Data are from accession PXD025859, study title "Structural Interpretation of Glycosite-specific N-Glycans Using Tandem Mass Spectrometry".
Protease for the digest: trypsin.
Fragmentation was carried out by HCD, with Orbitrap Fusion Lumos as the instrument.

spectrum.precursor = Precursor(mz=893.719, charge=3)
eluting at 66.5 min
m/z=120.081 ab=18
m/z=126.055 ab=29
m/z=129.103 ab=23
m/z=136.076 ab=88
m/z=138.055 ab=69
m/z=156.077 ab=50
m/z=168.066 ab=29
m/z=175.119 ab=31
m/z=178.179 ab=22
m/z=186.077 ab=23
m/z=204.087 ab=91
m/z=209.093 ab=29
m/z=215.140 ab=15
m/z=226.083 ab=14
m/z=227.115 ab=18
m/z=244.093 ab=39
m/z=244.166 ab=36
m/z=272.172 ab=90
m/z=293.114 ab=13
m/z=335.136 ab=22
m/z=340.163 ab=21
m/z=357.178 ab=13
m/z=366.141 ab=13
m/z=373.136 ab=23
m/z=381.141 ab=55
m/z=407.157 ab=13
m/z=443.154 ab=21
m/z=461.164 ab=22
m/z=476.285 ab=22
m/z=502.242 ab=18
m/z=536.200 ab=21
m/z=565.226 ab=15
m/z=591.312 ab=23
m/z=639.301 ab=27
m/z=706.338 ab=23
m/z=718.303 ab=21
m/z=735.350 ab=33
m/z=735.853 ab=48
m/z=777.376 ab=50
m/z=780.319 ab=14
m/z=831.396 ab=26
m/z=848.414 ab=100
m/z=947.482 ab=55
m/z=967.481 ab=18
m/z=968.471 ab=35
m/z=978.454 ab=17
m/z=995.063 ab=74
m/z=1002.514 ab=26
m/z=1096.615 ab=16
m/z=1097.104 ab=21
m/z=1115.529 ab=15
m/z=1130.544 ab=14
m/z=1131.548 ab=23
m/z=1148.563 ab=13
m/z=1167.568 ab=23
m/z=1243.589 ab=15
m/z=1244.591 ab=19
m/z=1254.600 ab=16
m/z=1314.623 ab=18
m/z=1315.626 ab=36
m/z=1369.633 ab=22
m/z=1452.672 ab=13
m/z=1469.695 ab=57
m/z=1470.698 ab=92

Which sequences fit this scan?
1) (pyro)-QPGDPSNTSAEDGADSGYVAADDTLSR (99%)

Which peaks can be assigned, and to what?
mz,ion
136.076,imm(Y)
175.119,y1
209.093,b2
244.093,int(DGA)
357.178,int(VAAD)
373.136,int(AEDG)
381.141,b4
461.164,b5-17
476.285,y4
565.226,b6
591.312,y5
706.338,y6
777.376,y7
780.319,b8
848.414,y8
947.482,y9
1167.568,y11
1254.600,y12
1369.633,y13

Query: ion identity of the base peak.
The signal at m/z 848.414 is annotated y8: the last 8 residues (AADDTLSR), charge 1+.

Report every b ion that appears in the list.
b2, b4, b6 and b8.

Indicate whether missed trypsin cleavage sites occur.
No missed sites.